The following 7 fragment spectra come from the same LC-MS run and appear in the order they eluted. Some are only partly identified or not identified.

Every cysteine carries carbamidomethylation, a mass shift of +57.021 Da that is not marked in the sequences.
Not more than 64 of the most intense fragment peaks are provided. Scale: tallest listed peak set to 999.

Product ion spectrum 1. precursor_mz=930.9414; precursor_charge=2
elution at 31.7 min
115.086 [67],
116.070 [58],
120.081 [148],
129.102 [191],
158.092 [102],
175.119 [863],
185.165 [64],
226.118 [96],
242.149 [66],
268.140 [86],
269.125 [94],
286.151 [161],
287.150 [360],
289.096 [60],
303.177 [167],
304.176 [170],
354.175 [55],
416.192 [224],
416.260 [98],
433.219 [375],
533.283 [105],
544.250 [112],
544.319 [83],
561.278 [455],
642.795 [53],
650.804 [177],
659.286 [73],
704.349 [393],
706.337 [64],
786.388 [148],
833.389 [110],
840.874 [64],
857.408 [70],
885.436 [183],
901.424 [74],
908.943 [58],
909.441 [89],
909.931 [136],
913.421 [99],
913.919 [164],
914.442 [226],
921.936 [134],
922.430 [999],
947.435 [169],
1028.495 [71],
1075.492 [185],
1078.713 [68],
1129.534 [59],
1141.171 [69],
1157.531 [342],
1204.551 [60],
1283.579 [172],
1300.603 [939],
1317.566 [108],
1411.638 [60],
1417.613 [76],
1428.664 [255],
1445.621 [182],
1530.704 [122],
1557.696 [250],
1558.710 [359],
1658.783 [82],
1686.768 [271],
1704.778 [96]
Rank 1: FREQPQQNECQIQR
Chance of being right: 99%
Chemical formula: C76H121N27O26S; Calculated mass: 1859.8697 Da; Mass error: -0.8 ppm; Share of listed intensity explained: 83%; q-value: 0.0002
Ion assignments: {"y1": 175.119, "y2": 303.177, "y3": 416.260, "y4": 544.319, "y5": 704.349, "y6": 833.389, "y7": 947.435, "y8": 1075.492, "y10": 1300.603, "y10^2": 650.804, "y11": 1428.664, "y12": 1557.696, "y13^2": 857.408, "b2": 304.176, "b3": 433.219, "b4": 561.278, "b6": 786.388, "b7": 914.442, "b8": 1028.495, "b9": 1157.531, "b10": 1317.566, "b10^2": 659.286, "b11": 1445.621, "b12": 1558.710, "b13": 1686.768, "y1-17": 158.092, "y2-17": 286.151, "y10-17": 1283.579, "y11-17": 1411.638, "b2-17": 287.150, "b3-17": 416.192, "b4-17": 544.250, "a4": 533.283, "a9": 1129.534, "a12": 1530.704, "p-18^2": 921.936, "p-17^2": 922.430, "QP internal": 226.118, "QI internal": 242.149, "CQ internal": 289.096, "QPQ internal": 354.175, "imm F": 120.081}

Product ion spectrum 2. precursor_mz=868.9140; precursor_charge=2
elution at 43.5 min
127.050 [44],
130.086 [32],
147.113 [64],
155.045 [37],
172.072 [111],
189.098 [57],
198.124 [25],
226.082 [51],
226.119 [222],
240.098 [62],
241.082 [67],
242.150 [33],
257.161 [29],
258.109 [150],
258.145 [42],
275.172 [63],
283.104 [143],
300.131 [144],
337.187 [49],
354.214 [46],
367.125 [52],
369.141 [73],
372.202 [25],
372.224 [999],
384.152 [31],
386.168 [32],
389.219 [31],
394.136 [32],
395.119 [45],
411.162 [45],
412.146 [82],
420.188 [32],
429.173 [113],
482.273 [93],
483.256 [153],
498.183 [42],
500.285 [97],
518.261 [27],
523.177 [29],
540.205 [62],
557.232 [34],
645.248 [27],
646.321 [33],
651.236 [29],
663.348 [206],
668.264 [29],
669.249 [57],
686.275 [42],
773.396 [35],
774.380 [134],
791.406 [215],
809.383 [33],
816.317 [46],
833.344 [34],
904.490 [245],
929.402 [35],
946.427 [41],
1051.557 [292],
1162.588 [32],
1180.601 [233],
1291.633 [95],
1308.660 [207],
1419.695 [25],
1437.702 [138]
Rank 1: GNQEQEFLQYQPQK
Chance of being right: 99%
Chemical formula: C76H113N21O26; Calculated mass: 1735.8166 Da; Mass error: -1.8 ppm; Share of listed intensity explained: 88%; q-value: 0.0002
Ion assignments: {"y1": 147.113, "y2": 275.172, "y3": 372.224, "y4": 500.285, "y5": 663.348, "y6": 791.406, "y7": 904.490, "y8": 1051.557, "y9": 1180.601, "y10": 1308.660, "y11": 1437.702, "b2": 172.072, "b3": 300.131, "b4": 429.173, "b5": 557.232, "b6": 686.275, "b7": 833.344, "b8": 946.427, "y1-17": 130.086, "y2-18": 257.161, "y2-17": 258.145, "y3-18": 354.214, "y4-18": 482.273, "y4-17": 483.256, "y5-17": 646.321, "y6-17": 774.380, "y9-18": 1162.588, "y10-17": 1291.633, "y11-18": 1419.695, "b2-17": 155.045, "b3-17": 283.104, "b4-18": 411.162, "b4-17": 412.146, "b5-17": 540.205, "b6-18": 668.264, "b6-17": 669.249, "b7-17": 816.317, "b8-17": 929.402, "QP-28 internal": 198.124, "QP internal": 226.119, "QE-18 internal": 240.098, "LQ internal": 242.150, "QE internal": 258.109, "QEQ internal": 386.168, "FLQ internal": 389.219, "QYQ internal": 420.188, "QEFL internal": 518.261}

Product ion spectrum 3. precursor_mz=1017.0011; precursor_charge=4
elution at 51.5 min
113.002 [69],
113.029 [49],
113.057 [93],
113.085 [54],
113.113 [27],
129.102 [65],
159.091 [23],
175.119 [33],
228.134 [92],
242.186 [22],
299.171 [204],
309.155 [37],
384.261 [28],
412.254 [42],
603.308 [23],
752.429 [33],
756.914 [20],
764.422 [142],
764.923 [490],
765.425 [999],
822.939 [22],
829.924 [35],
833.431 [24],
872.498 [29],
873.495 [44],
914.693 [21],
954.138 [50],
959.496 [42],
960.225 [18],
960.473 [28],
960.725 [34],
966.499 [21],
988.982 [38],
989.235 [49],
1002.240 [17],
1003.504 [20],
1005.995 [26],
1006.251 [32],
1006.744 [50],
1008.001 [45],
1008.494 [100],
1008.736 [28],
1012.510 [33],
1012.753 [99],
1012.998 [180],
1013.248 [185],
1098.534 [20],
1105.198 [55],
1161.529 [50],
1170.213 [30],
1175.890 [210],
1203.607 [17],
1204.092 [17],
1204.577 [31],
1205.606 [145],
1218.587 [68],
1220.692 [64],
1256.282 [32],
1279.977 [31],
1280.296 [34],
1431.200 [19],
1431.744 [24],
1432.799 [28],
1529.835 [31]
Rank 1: LNALKPDNRIESEGGFIETWNPNNKPFQCAGVALSR, carrying a sodium ion in place of a proton (+21.982 Da) at an undetermined site
Chance of being right: 40%
Ion assignments: {"y1": 175.119, "y8": 833.431, "y11": 1205.606, "y11^2": 603.308, "y15^2": 829.924, "y29^3": 1105.198, "y31^3": 1175.890, "y32^3": 1218.587, "y33^3": 1256.282, "y34^4": 960.225, "b2": 228.134, "b3": 299.171, "b4": 412.254, "b7": 752.429, "b18^2": 1003.504, "b21^2": 1204.092, "b25^3": 954.138, "a4": 384.261, "p-18^4": 1012.510, "p-17^4": 1012.753, "imm W": 159.091, "y34^4+i": 960.473, "y34^4+2i": 960.725, "p-17^4+i": 1012.998, "p-17^4+2i": 1013.248}

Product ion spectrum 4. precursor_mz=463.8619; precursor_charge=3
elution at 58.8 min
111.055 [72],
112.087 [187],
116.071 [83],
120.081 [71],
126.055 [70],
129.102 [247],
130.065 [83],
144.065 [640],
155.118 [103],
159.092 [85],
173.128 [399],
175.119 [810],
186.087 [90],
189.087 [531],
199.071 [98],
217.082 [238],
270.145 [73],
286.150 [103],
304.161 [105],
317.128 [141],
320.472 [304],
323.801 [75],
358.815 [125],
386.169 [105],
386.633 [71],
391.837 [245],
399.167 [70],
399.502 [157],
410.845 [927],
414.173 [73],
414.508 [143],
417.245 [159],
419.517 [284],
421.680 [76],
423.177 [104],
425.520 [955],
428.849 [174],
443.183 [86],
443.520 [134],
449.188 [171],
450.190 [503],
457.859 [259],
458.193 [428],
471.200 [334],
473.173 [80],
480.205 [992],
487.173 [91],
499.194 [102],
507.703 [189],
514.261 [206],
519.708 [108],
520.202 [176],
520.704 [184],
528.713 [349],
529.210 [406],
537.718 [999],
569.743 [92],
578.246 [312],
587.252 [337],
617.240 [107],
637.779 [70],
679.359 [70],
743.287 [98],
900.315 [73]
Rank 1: DTVDGWFNIER plus a calcium ion in place of two protons (+37.947 Da), site not determined
Chance of being right: 90%
Ion assignments: {"y1": 175.119, "y2": 304.161, "y3": 417.245, "y8^2": 537.718, "y8^3": 358.815, "y9^2": 587.252, "y9^3": 391.837, "y10^2": 637.779, "y10^3": 425.520, "b2": 217.082, "y2-18": 286.150, "y4-17": 514.261, "y8-18^2": 528.713, "y8-17^2": 529.210, "y9-18^2": 578.246, "b2-18": 199.071, "a2": 189.087, "p-18^3": 457.859, "imm R-17": 112.087, "imm F": 120.081, "imm W": 159.092, "p-18^3+i": 458.193}

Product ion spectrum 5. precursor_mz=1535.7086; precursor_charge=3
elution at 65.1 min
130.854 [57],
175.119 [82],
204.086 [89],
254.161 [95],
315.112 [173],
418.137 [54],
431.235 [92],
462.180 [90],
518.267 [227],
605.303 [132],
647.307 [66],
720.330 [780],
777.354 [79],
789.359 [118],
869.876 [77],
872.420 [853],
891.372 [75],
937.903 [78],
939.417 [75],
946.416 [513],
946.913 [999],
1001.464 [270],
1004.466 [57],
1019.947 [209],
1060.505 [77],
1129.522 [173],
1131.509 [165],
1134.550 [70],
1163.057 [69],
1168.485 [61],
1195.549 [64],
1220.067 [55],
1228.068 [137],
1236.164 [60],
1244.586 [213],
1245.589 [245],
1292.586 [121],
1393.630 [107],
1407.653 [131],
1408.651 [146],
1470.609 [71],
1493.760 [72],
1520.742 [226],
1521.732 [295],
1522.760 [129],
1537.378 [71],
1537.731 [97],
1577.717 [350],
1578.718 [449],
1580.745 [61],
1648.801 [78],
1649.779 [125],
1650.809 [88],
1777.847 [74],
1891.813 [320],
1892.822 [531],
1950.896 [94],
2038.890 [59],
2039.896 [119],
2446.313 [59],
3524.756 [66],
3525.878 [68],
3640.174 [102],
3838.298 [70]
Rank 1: RPSYTN(deam)GPQEIYIQ(deam)QGNGIFGMIFPGCPSTYQEPQESQQR
Chance of being right: 45%
Next best: RPSYTN(deam)GPQEIYIQQGN(deam)GIFGMIFPGCPSTYQEPQESQQR 25%; RPSYTN(deam)GPQEIYIQQ(deam)GNGIFGMIFPGCPSTYQEPQESQQR 15%; RPSYTN(deam)GPQEIYIQQGNGIFGMIFPGCPSTYQEPQESQQR via the M+1 peak 10%
Ion assignments for the leading candidate: {"y1": 175.119, "y3": 431.235, "y4": 518.267, "y5": 647.307, "y7": 872.420, "y8": 1001.464, "y9": 1129.522, "y10": 1292.586, "y11": 1393.630, "y13": 1577.717, "y13^2": 789.359, "y16": 1891.813, "y16^2": 946.416, "y17": 2038.890, "y17^2": 1019.947, "b2": 254.161, "b5": 605.303, "b6": 720.330, "b7": 777.354, "b10": 1131.509, "b11": 1244.586, "b12": 1407.653, "b13": 1520.742, "b14": 1649.779, "b15": 1777.847, "y16-17^2": 937.903, "PGC internal": 315.112, "FPGC internal": 462.180, "y16^2+i": 946.913, "b11+i": 1245.589, "b12+i": 1408.651, "b13+i": 1521.732, "y13+i": 1578.718, "y16+i": 1892.822, "y17+i": 2039.896}

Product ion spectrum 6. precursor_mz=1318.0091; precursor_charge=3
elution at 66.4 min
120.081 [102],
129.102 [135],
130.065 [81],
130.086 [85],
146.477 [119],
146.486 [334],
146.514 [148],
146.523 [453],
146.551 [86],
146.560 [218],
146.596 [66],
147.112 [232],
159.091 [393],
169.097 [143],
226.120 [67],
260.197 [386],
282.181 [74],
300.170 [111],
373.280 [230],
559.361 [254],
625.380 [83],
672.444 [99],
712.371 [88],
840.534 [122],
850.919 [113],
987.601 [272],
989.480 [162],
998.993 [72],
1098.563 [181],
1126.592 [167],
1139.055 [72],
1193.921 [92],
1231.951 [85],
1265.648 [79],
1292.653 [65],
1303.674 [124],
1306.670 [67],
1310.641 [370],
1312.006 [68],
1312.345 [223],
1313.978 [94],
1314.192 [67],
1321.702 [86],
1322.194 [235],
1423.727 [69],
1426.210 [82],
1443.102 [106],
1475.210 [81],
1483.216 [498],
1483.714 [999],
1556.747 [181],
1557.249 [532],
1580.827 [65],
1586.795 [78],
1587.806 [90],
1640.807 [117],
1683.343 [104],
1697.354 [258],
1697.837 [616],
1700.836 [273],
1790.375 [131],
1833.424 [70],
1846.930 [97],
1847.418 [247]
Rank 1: LRQNIGQNSSPDIYNPQAGSITTATSLDFPALWLLK, carrying a sodium ion in place of a proton (+21.982 Da) at an undetermined site
Chance of being right: 40%
Ion assignments: {"y1": 147.112, "y2": 260.197, "y3": 373.280, "y4": 559.361, "y5": 672.444, "y7": 840.534, "y8": 987.601, "y21^2": 1126.592, "y24^2": 1321.702, "b5": 625.380, "b10": 1098.563, "b12": 1310.641, "b13": 1423.727, "b13^2": 712.371, "b14": 1586.795, "b15": 1700.836, "b15^2": 850.919, "b18^2": 998.993, "b28^2": 1483.216, "b29^2": 1556.747, "b31^2": 1640.807, "b32^2": 1697.354, "b33^2": 1790.375, "b34^2": 1846.930, "y1-18": 129.102, "y1-17": 130.086, "y14-17": 1580.827, "y34-17^2": 1833.424, "p-18^3": 1312.006, "p-17^3": 1312.345, "PA internal": 169.097, "PQ internal": 226.120, "PAL internal": 282.181, "LW internal": 300.170, "imm F": 120.081, "imm W": 159.091, "y24^2+i": 1322.194, "b28^2+i": 1483.714, "b29^2+i": 1557.249, "b14+i": 1587.806, "b34^2+i": 1847.418}

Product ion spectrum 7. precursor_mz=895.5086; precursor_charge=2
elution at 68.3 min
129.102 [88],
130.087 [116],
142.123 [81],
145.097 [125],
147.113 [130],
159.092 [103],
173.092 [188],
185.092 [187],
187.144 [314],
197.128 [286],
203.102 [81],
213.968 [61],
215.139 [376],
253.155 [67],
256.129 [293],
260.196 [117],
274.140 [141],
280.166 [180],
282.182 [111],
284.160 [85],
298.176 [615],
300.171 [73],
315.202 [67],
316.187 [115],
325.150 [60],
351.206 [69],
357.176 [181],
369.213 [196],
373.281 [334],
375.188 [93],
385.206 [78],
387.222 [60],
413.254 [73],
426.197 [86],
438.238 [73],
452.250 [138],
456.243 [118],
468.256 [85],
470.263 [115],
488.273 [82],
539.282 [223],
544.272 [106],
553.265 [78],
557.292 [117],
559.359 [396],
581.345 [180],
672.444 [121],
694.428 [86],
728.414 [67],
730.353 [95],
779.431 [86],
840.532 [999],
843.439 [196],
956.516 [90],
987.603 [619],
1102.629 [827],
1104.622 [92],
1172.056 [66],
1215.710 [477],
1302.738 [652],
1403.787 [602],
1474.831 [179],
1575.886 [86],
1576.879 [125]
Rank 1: ITTATSLDFPALWLLK
Chance of being right: 99%
Chemical formula: C86H136N18O23; Calculated mass: 1789.0026 Da; Mass error: +0.0 ppm; Share of listed intensity explained: 80%; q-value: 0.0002
Ion assignments: {"y1": 147.113, "y2": 260.196, "y3": 373.281, "y4": 559.359, "y5": 672.444, "y7": 840.532, "y8": 987.603, "y9": 1102.629, "y10": 1215.710, "y11": 1302.738, "y12": 1403.787, "y13": 1474.831, "y14": 1575.886, "b2": 215.139, "b3": 316.187, "b4": 387.222, "b5": 488.273, "y1-18": 129.102, "y1-17": 130.087, "y14-18^2": 779.431, "b2-18": 197.128, "b3-18": 298.176, "b4-18": 369.213, "b5-18": 470.263, "b6-18": 557.292, "a2": 187.144, "TA-28 internal": 145.097, "TA internal": 173.092, "TT-18 internal": 185.092, "TT internal": 203.102, "TTA-18 internal": 256.129, "TTA internal": 274.140, "PAL internal": 282.182, "LW internal": 300.171, "TTAT internal": 375.188, "LWL internal": 413.254, "PALWL internal": 581.345, "PALWLL internal": 694.428, "imm W": 159.092, "y14+i": 1576.879}

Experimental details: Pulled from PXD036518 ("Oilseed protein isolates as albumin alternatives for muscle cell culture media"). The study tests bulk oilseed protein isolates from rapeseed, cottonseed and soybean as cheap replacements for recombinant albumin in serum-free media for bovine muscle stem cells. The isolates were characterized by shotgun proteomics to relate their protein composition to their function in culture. Alkaline extraction (pH 12.5), acid precipitation (pH 4.5), resolubilization at pH 7.2, 3 kDa ultrafiltration; DTT/IAA, S-trap trypsin digestion; nanoLC C18 100-min gradient, Orbitrap Exploris 480 DDA. The enzyme used for digestion was trypsin. Peptides were fragmented with HCD and the spectra were recorded on Orbitrap Exploris 480.